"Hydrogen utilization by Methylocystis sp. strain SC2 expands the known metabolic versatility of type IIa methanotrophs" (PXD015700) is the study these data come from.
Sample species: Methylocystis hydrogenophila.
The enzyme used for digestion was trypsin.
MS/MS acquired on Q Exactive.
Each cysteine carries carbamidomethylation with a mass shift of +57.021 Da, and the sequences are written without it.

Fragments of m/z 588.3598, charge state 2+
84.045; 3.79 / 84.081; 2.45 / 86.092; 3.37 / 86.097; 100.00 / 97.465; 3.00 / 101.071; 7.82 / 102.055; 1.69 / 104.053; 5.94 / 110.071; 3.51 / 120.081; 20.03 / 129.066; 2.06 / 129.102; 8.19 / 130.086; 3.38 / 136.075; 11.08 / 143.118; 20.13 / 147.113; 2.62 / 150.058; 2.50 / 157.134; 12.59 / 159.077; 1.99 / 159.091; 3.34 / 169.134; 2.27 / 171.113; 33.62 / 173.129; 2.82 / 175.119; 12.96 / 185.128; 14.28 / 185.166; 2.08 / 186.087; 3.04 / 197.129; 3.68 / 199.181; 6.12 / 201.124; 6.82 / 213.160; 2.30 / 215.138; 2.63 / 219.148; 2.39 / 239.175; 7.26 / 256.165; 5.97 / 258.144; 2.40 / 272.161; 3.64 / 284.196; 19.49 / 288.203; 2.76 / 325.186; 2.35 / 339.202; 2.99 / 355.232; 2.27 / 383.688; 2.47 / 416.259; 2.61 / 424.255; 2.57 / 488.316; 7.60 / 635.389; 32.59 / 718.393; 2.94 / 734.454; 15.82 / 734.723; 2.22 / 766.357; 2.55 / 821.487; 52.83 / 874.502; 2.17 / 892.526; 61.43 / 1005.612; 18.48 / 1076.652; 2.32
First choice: VAIASVFSIIR
Estimated confidence: 99%
Modified residues: none; Molecular formula: C55H94N14O14; Monoisotopic mass: 1174.7074 Da; Precursor error: -2.0 ppm; Intensity explained: 80%; From protein: Linear amide C-N hydrolase (F7D13_02870, A0ABX6EG14); Location: 250-260; Neutral mass: 1174.705 Da
Peak labels: 175.119 y1, 288.203 y2, 488.316 y4, 635.389 y5, 734.454 y6, 821.487 y7, 892.526 y8, 1005.612 y9, 1076.652 y10, 171.113 b2, 284.196 b3, 355.232 b4, 424.255 b5-H2O, 143.118 a2, 157.134 internal AI-CO, 159.077 internal AS, 173.129 internal SI-CO, 185.128 internal AI, 201.124 internal SI, 256.165 internal AIA, 258.144 internal ASV, 272.161 internal IAS, 86.097 imm L/I, 120.081 imm F